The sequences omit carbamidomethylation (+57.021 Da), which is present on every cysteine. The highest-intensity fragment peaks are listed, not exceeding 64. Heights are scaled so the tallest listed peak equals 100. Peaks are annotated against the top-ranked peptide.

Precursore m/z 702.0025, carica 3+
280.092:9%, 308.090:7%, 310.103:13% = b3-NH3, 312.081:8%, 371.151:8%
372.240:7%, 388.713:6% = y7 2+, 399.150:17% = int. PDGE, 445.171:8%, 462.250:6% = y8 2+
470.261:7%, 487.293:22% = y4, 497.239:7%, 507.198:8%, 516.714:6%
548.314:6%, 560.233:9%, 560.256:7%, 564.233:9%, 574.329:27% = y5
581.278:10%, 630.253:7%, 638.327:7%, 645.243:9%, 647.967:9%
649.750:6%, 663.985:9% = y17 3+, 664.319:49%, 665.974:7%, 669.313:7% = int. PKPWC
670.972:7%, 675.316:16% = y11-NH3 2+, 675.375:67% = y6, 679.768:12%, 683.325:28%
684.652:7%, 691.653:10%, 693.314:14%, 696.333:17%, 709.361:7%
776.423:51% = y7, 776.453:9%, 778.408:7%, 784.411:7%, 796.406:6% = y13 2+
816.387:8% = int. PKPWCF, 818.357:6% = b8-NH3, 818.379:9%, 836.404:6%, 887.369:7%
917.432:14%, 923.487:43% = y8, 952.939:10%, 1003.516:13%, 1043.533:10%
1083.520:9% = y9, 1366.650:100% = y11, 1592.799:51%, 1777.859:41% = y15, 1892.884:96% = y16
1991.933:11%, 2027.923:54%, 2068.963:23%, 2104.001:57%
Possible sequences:
1. NPDGEPKPWCFTTSPSKR [99%]
Molecular formula: C92H138N26O29S
Explained intensity: 48%
Bond coverage: 11 of 17
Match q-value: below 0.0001
Precursor neutral mass: 2102.986 Da

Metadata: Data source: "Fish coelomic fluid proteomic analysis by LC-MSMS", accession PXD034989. The digestion used trypsin. Mass spectrometer used: timsTOF Pro.